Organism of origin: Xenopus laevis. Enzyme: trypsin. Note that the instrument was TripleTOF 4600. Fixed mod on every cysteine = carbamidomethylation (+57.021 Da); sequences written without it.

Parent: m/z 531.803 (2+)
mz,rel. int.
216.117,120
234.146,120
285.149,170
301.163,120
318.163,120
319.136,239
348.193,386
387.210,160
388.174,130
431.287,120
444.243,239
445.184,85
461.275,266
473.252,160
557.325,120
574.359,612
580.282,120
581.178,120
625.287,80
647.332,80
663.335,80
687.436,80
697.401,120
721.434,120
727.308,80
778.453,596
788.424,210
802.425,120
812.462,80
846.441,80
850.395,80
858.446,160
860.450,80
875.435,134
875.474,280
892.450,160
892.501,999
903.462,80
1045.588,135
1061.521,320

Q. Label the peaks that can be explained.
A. y8 892.50, y5 574.36, y7 778.45, y3 348.19, y8-NH3 875.47, y4 461.28, y4-NH3 444.24, y6 721.43, y2 234.15, y5-NH3 557.33, b7-H2O 697.40

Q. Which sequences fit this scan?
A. GINGFLLNSK (99%)

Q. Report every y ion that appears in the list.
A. y2, y3, y4, y5, y6, y7 and y8.

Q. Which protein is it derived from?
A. Large ribosomal subunit protein mL37 (mrpl37.L, A2BD80), residues 219 to 228 (shared; other genes: 1).